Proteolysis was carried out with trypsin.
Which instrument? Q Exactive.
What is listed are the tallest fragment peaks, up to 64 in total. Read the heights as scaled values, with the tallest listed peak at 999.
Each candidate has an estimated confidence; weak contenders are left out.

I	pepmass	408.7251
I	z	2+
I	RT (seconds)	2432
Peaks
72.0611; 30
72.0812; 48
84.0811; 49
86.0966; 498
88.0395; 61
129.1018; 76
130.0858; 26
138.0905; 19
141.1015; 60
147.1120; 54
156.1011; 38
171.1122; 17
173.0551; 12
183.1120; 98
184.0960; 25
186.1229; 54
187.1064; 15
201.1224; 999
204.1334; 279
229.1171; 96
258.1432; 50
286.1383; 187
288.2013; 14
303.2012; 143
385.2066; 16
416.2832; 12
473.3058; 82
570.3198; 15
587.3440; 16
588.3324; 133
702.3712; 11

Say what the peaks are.
72.08 [imm(V)], 84.08 [imm(K-NH3)], 86.10 [imm(L/I)], 88.04 [a1], 129.10 [y1-H2O], 130.09 [y1-NH3], 147.11 [y1], 171.11 [internal GL], 173.06 [internal DG], 186.12 [y2-H2O], 187.11 [y2-NH3], 201.12 [a2], 204.13 [y2], 229.12 [b2], 286.14 [internal LDG], 303.20 [y3], 385.21 [internal DGLV], 416.28 [y4], 473.31 [y5], 570.32 [y6-H2O], 588.33 [y6]

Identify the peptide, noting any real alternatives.
1) DLDGLVGK: 99%